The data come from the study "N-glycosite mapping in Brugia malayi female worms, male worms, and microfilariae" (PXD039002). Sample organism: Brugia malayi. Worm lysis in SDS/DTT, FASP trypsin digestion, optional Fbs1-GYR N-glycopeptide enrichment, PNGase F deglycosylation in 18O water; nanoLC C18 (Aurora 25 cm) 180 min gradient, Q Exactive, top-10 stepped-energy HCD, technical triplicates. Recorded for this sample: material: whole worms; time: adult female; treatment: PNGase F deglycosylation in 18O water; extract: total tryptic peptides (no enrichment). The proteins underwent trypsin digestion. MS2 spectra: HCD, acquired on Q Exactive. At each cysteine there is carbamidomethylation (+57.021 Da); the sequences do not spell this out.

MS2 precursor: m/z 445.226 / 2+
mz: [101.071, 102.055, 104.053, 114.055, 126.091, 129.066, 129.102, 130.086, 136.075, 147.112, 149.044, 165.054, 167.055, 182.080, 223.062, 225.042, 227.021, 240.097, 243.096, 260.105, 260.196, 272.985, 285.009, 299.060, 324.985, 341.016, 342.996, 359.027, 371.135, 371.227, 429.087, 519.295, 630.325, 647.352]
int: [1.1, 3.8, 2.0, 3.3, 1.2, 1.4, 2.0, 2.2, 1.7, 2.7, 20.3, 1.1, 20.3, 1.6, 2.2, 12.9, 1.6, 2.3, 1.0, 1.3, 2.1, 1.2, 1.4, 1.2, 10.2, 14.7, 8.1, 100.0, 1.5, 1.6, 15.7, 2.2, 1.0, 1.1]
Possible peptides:
* [+42.0106]-AEQMQLK, probability 0.90
Molecular formula: C37H64N10O13S
Explained intensity: 11%
Bond coverage: 5 of 6
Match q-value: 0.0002
Residues the ladder does not order: M4-Q5
Marked peaks:
immonium Q: 101.071
immonium E: 102.055
immonium M: 104.053
b(1): 114.055
y(1)-H2O: 129.102
y(1)-NH3: 130.086
y(1): 147.112
b(2): 243.096
y(2): 260.196
y(3)-NH3: 371.227
y(4): 519.295
y(5)-NH3: 630.325
y(5): 647.352